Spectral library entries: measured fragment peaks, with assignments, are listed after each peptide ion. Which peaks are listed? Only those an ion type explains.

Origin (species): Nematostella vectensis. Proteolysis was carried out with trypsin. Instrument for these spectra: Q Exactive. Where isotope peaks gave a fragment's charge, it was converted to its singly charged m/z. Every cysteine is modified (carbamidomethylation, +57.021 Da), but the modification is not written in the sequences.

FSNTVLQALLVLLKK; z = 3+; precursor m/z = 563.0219
120.081|100 "immonium F"
129.102|19 "y(1)-H2O"
173.128|4 "internal TV-CO"
201.123|5 "internal TV"
207.113|5 "a(2)"
216.097|4 "internal NT"
235.108|4 "b(2)"
275.207|4 "y(2)"
303.129|4 "internal SNT"
501.381|3 "y(4)"
531.255|3 "b(5)-H2O"
569.899|4 "y(10)²⁺"
600.447|7 "y(5)"
669.971|4 "y(12)²⁺"
713.526|6 "y(6)"
770.499|3 "y(14)²⁺"
826.604|5 "y(7)"
897.653|8 "y(8)"
1025.711|13 "y(9)"
ID confidence: confident

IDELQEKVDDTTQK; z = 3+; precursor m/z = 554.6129
129.102|24 "y(1)-H2O"
130.086|9 "y(1)-NH3"
147.113|13 "y(1)"
201.123|18 "a(2)"
217.082|6 "internal DT"
229.118|19 "b(2)"
242.149|6 "internal LQ"
245.077|18 "internal DE"
257.161|5 "y(2)-H2O"
258.109|6 "internal QE"
258.144|8 "y(2)-NH3"
275.172|2 "y(2)"
330.170|3 "a(3)"
358.160|12 "b(3)"
477.266|14 "y(4)"
486.218|2 "internal DELQ"
587.288|7 "y(10)-H2O²⁺"
592.295|8 "y(5)"
593.279|2 "b(10)²⁺"
596.294|5 "y(10)²⁺"
652.840|15 "y(11)²⁺"
707.324|12 "y(6)"
749.358|3 "b(13)-H2O²⁺"
806.389|15 "y(7)"
934.484|11 "y(8)"
1063.525|6 "y(9)"
1174.559|16 "y(10)-NH3"
1433.708|34 "y(12)"
1530.713|11 "y(13)-H2O"
1548.735|100 "y(13)"
ID confidence: confident